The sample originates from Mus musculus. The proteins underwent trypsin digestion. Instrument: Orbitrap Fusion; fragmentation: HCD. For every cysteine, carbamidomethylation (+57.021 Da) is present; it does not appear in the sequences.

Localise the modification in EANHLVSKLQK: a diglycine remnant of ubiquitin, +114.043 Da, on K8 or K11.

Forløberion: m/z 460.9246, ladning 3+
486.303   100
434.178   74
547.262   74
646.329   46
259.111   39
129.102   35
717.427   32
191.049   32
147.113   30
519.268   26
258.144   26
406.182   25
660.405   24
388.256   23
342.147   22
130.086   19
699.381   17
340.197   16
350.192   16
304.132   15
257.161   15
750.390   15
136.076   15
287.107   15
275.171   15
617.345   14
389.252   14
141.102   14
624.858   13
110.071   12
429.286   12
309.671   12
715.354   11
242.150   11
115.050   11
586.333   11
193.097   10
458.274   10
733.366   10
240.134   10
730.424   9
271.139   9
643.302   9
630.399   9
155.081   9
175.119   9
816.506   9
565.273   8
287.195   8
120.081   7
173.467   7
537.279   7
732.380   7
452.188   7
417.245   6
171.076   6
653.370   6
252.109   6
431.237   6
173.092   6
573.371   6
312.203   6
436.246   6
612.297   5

It is K8, and not K11, that fits y1 at 147.113, y2 at 275.171 and y3 at 388.256. Site assignment: K8 (EANHLVSK[GG]LQK).

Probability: 0.99
Marked peaks:
ion	m/z
H immonium	110.071
y1-H2O	129.102
y1-NH3	130.086
y1	147.113
a2	173.092
y2-H2O	257.161
y2-NH3	258.144
y2	275.171
y3	388.256
b4-H2O	434.178
b4	452.188
a5	537.279
b5-H2O	547.262
b5	565.273
y4	630.399
b6-H2O	646.329
y5	717.427
b7-H2O	733.366